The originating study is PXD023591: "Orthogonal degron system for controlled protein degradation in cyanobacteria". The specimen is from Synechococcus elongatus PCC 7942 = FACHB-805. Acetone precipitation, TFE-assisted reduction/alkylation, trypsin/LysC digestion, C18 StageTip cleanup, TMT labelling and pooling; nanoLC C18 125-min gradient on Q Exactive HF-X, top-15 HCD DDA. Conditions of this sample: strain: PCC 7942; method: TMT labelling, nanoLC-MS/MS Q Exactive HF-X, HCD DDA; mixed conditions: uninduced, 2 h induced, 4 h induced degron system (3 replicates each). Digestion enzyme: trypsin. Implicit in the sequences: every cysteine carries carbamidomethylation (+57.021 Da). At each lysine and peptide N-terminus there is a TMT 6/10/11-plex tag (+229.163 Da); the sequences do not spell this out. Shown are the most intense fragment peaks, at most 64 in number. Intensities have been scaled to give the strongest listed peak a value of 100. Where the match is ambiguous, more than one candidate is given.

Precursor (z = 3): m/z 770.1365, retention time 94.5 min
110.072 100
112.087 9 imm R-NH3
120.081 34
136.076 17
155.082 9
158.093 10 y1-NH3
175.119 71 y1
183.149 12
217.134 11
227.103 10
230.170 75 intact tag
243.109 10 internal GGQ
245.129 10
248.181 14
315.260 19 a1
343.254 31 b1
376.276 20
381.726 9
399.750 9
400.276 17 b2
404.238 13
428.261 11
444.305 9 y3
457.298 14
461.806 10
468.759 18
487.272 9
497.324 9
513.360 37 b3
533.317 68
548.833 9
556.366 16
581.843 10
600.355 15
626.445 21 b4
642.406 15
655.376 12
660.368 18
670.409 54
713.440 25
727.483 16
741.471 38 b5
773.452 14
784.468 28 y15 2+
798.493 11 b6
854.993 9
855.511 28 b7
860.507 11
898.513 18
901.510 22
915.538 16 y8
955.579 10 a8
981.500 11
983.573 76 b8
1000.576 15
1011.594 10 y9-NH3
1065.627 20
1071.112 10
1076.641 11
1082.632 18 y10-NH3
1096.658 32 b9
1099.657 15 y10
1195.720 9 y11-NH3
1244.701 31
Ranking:
#1 IGILDGGQLIALGTLAELRR 99%
Modified residues: only the fixed ones
Matched intensity: 44%
Bonds covered: 13 of 19
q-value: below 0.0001
Source protein: ATPase (sek0043, Q8GMQ4)
Taxon: Synechococcus elongatus
Observed mass: 2307.388 Da
Stretches of unproven order: A11-L12, G13-E17, L18-R19
Probably mixed in: RLPGPSLDPFVQIASEVVR (3+, m/z 770.44): y6 660.368, y7 773.452, y8 901.510, y9 1000.576, b8 1065.627, y11 1244.701